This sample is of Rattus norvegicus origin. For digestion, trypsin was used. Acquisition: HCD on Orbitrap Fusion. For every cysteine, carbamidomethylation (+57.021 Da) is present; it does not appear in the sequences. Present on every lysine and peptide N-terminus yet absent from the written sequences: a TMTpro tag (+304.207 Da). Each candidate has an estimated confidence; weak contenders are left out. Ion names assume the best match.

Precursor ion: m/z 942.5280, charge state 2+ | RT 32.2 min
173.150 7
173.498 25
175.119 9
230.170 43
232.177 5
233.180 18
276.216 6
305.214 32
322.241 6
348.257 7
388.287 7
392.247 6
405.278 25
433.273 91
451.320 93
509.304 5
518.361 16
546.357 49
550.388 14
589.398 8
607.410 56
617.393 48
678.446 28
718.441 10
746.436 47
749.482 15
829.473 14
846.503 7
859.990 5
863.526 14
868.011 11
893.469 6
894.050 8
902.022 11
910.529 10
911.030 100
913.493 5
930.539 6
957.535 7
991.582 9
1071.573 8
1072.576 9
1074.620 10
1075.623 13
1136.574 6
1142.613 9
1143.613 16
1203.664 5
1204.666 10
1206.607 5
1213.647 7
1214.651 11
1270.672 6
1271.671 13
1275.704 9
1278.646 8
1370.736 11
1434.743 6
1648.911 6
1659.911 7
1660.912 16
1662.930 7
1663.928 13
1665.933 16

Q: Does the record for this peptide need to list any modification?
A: Yes, specifically oxidation on M5.

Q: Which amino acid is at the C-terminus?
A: Lysine, symbol K.

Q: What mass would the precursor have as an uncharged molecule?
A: With 1.00728 as the proton mass, (m/z − 1.00728) × 2 = 1883.041 Da.

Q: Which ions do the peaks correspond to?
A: 451.320 y1 +K | 550.388 y2 +V | 607.410 y3 +G | 678.446 y4 +A | 749.482 y5 +A | 863.526 y6 +N | 991.582 y7 +Q | 433.273 b1 +Q | 546.357 b2 +L | 617.393 b3 +A | 746.436 b4 +E | 893.469 b5 +M(ox) | 1206.607 b8 +QNA | 846.503 y6-NH3 | 1074.620 y8-CH4SO | 1203.664 y9-CH4SO | 829.473 b5-CH4SO | 957.535 b6-CH4SO | 1071.573 b7-CH4SO | 1142.613 b8-CH4SO | 1213.647 b9-CH4SO | 1270.672 b10-CH4SO | 405.278 a1 | 518.361 a2 | 589.398 a3 | 718.441 a4 | 910.529 prec-CH4SO^2+ | 305.214 intact tag | 1072.576 b7-CH4SO isotope | 1075.623 y8-CH4SO isotope

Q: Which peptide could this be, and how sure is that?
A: QLAEM(ox)QNAAGVK
Probability correct: 0.99
Lower-ranked matches: none in contention

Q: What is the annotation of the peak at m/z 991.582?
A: The peak at m/z 991.582 belongs to y7, i.e. the last 7 residues (QNAAGVK), charge 1+.

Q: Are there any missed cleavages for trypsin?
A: Missed cleavages: none.

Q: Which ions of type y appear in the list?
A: y1, y2, y3, y4, y5, y6 and y7.